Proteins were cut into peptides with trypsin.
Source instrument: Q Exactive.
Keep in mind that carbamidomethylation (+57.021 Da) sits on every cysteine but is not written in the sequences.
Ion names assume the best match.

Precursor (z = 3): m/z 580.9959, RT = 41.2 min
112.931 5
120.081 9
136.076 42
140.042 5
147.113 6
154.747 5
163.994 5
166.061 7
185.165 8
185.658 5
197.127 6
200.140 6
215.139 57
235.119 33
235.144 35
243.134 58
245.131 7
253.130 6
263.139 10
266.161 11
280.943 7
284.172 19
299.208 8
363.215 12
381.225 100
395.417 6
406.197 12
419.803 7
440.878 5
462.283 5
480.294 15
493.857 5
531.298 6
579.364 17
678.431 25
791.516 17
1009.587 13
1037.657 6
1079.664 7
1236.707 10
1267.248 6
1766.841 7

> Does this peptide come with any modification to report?
None.

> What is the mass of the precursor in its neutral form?
That works out to 1739.966 Da: (m/z − 1.00728) × 3.

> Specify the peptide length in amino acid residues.
Its length is 16 residues.

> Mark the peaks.
y1 +K	147.113
y2 +H	284.172
y3 +P	381.225
y4 +V	480.294
y5 +V	579.364
y6 +V	678.431
y7 +L	791.516
y9 +SM	1009.587
y12 +GGI	1236.707
b2 +LE	243.134
b3 +Y	406.197
y2-18	266.161
y3-18	363.215
y4-18	462.283
a2	215.139
int(VP)	197.127
int(PH)	235.119
int(YV-28)	235.144
int(ML)	245.131
int(YV)	263.139
Imm-Y	136.076

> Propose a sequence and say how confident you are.
LEYVGGISMLVVVPHK
P(correct): 99%
Alternatives: nothing close